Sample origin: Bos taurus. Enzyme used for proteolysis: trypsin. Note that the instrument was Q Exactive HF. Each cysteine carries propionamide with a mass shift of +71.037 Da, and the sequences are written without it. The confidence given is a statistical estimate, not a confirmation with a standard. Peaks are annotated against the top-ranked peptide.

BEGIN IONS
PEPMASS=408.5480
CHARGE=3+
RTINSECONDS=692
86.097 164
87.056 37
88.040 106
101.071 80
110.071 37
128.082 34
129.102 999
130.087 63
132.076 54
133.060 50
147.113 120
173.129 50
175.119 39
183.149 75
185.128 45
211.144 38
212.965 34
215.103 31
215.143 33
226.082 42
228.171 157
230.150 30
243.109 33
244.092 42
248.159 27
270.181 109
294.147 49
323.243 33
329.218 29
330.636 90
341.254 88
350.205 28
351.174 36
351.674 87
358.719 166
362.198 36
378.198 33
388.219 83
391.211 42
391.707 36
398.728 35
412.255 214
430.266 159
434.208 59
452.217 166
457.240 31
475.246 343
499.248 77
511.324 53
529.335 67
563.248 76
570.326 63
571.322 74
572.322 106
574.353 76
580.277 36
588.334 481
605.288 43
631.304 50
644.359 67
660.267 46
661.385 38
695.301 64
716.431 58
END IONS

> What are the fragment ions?
mz,ion
129.10,y1-H2O
412.26,b4-H2O
452.22,y4
86.10,Imm-L/I
430.27,b4
147.11,y1
88.04,Imm-D
388.22,y4-CH4SO
101.07,Imm-Q
563.25,y5-NH3
644.36,b6
529.34,b5
695.30,y6
130.09,y1-NH3
434.21,y4-H2O
511.32,b5-H2O
631.30,y6-CH4SO
294.15,y2
580.28,y5
378.20,b7-NH3²⁺
230.15,y2-CH4SO
329.22,b3

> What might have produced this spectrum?
KSLTVDQGTM(+15.99)K
Conf.: 99%

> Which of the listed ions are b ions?
b3, b4, b5 and b6.

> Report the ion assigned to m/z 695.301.
m/z 695.301 is labelled y6, which refers to the last 6 residues (DQGTMK), charge 1+.